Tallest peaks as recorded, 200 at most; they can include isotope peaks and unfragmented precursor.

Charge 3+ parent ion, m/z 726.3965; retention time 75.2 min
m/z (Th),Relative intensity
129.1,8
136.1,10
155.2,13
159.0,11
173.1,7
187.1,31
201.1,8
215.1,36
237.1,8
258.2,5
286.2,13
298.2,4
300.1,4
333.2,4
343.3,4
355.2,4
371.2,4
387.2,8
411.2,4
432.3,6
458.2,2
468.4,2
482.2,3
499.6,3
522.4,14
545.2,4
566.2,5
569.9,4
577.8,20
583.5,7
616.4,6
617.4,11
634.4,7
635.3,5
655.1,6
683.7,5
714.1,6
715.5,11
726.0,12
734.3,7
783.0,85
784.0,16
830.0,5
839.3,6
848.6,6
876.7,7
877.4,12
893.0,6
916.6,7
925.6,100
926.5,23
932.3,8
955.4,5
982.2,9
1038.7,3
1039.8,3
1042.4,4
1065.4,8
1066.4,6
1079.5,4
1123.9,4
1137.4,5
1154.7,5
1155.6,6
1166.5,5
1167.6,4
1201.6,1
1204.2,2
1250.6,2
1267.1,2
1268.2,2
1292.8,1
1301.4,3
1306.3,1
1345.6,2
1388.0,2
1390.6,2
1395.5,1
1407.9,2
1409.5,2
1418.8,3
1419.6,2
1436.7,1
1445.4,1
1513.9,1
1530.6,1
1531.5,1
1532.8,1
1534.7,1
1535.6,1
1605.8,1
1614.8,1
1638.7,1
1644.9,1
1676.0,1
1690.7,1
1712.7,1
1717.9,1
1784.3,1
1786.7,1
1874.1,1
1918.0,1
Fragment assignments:
- a2+, 187.1
- b2+, 215.1
- y2-H2O+, 286.2
- a3+, 300.1
- y3+, 432.3
- b5+, 482.2
- y14+++, 522.4
- y10++, 577.8
- y17+++, 617.4
- y11++, 634.4
- y13++, 734.3
- y14++, 783.0
- y15++, 848.6
- y16++, 877.4
- y17-H2O++, 916.6
- y17++, 925.6
- y18++, 982.2
- y19++, 1038.7
- y10+, 1154.7
- b14+, 1388.0
- b18+, 1874.1
Peptide: TIIPGMPTVIPPGLSRDQER (near certain, 99%)
PTMs: none
Molecular formula: C95H161N27O29S
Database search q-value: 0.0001

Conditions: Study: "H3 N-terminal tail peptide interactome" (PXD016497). This one is from Xenopus laevis. Sample conditions: material: egg extract; extract: biotinylated H3.3 N-terminal tail peptide pull-down, streptavidin beads. Digestion of the proteins employed trypsin. Run on Orbitrap Fusion, fragmented with HCD. MS2 resolution: low (0.5 m/z tolerance).